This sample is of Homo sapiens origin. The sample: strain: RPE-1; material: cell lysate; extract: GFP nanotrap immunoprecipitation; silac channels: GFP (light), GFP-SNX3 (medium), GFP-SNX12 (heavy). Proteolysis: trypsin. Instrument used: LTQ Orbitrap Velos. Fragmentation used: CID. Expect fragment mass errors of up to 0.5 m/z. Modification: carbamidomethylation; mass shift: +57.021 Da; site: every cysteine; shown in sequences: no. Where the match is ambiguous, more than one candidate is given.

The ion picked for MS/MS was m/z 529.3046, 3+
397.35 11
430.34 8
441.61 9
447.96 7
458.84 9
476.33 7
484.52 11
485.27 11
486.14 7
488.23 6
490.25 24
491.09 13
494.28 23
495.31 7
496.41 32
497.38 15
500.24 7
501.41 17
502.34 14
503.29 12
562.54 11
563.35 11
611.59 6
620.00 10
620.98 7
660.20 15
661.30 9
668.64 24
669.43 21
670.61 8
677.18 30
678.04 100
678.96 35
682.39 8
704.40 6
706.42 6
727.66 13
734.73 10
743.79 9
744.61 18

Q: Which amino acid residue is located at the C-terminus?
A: K, that is, lysine.

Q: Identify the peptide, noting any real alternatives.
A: VK[Label:2H(4)]DDIESLHDK[Label:2H(4)]FK[Label:2H(4)], probability 0.99

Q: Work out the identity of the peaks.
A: 430.34 (y3) | 496.41 (y12^3) | 678.04 (y11^2) | 682.39 (y5) | 704.40 (b6)

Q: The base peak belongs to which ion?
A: That peak, m/z 678.04, is y11^2: the last 11 residues (DDIESLHDKFK), charge 2+.

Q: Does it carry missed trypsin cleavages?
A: No missed cleavages.

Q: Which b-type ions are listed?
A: b6.

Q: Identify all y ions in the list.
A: y3, y5, y11 and y12.